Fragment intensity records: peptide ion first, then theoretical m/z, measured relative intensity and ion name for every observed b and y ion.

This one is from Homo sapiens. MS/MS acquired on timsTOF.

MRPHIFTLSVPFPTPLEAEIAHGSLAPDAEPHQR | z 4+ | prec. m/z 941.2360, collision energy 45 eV
498.776[73] b8++
522.261[36] b4
537.289[100] y4
542.292[65] b9++
610.805[55] y11++
635.345[35] b5
639.315[51] y12++
640.353[49] b11++
737.369[56] y6
782.413[37] b6
899.945[54] y17++
949.449[44] y8
996.545[44] b8
1020.486[30] y9
1021.008[44] y19++
1082.567[8] b19++
1083.577[68] b9
1182.645[65] b10
1220.602[47] y11
1290.646[58] y24++

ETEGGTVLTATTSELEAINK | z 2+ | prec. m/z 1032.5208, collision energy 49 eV
231.098[35] b2
261.156[57] y2
360.140[100] b3
374.240[17] y3
417.162[69] b4
445.277[43] y4
474.183[57] b5
574.320[54] y5
575.231[60] b6
674.299[82] b7
687.404[94] y6
787.383[79] b8
816.446[41] y7
888.431[41] b9
903.478[82] y8
959.468[6] b10
1004.526[36] y9
1060.516[29] b11
1105.573[77] y10
1176.611[50] y11
1248.595[40] b13
1277.658[6] y12
1390.742[33] y13
1489.811[39] y14

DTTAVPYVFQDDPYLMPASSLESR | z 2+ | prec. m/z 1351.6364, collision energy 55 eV
389.167[74] b4
488.235[59] b5
678.342[84] y6
748.351[30] b7
846.432[100] y8
847.420[80] b8
977.472[33] y9
994.488[89] b9
1237.574[11] b11

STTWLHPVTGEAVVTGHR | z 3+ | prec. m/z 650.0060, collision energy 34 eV
285.161[26] y5++
312.178[20] y2
334.696[28] y6++
369.199[33] y3
463.246[25] y9++
470.247[100] y4
476.214[13] b4
569.315[92] y5
589.298[14] b5
605.299[34] b11++
611.831[33] y12++
640.817[28] b12++
668.384[20] y6
680.360[34] y13++
690.351[29] b13++
726.357[36] b6
739.421[19] y7
829.942[13] y15++
868.464[3] y8
880.466[23] y16++
922.478[3] b8
925.485[33] y9
930.989[13] y17++
1023.526[11] b9
1026.533[21] y10
1080.547[10] b10
1209.590[24] b11
1222.654[21] y12
1280.627[8] b12
1379.695[8] b13

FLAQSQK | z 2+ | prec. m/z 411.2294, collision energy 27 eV
261.160[46] b2
362.203[51] y3
460.255[26] b4
547.287[4] b5
561.299[100] y5
674.383[92] y6
675.346[25] b6